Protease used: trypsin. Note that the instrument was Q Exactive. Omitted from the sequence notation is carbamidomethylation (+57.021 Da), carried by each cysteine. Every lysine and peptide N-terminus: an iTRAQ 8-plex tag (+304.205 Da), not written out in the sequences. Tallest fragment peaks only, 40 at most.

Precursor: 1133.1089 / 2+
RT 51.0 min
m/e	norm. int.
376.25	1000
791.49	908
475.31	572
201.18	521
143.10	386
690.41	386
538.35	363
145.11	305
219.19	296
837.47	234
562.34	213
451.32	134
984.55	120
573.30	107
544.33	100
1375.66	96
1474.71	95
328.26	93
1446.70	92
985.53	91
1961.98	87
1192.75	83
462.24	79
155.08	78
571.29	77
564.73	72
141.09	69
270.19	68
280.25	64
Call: AVSQFFSGSCVPGVSK, probability 99%
Modified residues: only the fixed ones; Intensity explained: 63%; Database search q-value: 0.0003; Neutral mass: 2264.203 Da; Residues the ladder does not order: S7-C10, P12-V14
Assigned peaks:
451.32,y1
538.35,y2
791.49,y5
376.25,b1
475.31,b2
562.34,b3
690.41,b4
837.47,b5
984.55,b6
1375.66,b10
1474.71,b11
544.33,b3-H2O
155.08,internal-PG